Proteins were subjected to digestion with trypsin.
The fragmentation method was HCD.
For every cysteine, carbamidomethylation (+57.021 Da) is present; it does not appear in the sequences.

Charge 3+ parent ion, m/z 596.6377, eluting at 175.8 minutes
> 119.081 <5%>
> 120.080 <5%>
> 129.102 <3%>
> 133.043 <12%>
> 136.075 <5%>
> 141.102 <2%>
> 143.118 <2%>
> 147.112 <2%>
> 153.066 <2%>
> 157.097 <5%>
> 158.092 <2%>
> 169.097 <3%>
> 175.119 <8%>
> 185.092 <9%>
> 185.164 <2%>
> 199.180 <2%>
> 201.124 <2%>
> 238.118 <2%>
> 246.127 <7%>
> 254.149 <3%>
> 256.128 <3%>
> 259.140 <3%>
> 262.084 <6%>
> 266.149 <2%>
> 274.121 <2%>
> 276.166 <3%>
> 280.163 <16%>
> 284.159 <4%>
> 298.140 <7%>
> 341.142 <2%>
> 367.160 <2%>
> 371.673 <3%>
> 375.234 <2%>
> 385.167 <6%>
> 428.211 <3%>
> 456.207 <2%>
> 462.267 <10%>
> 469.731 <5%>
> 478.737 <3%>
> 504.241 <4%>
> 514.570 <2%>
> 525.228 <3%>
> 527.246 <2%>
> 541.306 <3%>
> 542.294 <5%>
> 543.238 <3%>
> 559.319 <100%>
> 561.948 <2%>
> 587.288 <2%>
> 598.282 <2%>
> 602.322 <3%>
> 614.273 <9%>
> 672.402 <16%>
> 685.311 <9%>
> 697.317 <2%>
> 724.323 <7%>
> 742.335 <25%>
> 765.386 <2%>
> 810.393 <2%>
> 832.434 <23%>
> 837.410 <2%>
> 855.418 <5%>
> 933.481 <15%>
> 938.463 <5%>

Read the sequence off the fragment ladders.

The precursor has m/z 596.6377 and charge 3+, which gives a neutral mass of 1786.891 Da.

y ions: C-terminus first, starting mass water plus a proton (19.018):
y1 175.119: +156.101 = R
y2 276.166: +101.047 = T
y3 375.234: +99.068 = V
y4 462.267: +87.033 = S
y5 559.319: +97.052 = P
y6 672.402: +113.083 = L/I
y7 832.434: +160.032 = C(+57.02)
y8 933.481: +101.047 = T
End of the y ladder to MH+: 854.42 = an unassigned stretch

In the b series, reading runs from the N-terminus and begins at a proton (1.007):
b2 185.092: +184.085 = maybe P + S; order not shown
b3 256.128: +71.036 = A
b4 385.167: +129.039 = E
b6 543.238: +158.071 = maybe A + S, or G + T; order not shown
b7 614.273: +71.035 = A
b8 685.311: +71.038 = A
b9 742.335: +57.024 = G
b10 855.418: +113.083 = L/I

These steps get as far as <gap 184.085>AE<gap 158.071>AAGLTCLPSVTR, leaving the gaps open. I and L are not distinguished.

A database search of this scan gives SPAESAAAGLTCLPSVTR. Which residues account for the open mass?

Gap 184.085 -> SP (184.085)
Gap 158.071 -> SA (158.069)
Peptide mass: 1786.888 Da (calculated).

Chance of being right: 99%
Annotated peaks:
imm C(cam): 133.043
int PA-CO: 141.102
a2+: 157.097
y1-NH3+: 158.092
int PA: 169.097
y1+: 175.119
b2+: 185.092
int VT: 201.124
b3-H2O+: 238.118
int CL-CO: 246.127
b3+: 256.128
y2-NH3+: 259.140
int TC: 262.084
int PSV-H2O: 266.149
int CL: 274.121
y2+: 276.166
y5++: 280.163
int PSV: 284.159
int PAE: 298.140
b4-H2O+: 367.160
y3+: 375.234
b4+: 385.167
int PAESA: 456.207
y4+: 462.267
b6-H2O+: 525.228
int PAESAA: 527.246
y5-H2O+: 541.306
y5-NH3+: 542.294
b6+: 543.238
y5+: 559.319
b7+: 614.273
y6+: 672.402
b8+: 685.311
b9-H2O+: 724.323
b9+: 742.335
y7+: 832.434
b10-H2O+: 837.410
b10+: 855.418
y8+: 933.481
b11-H2O+: 938.463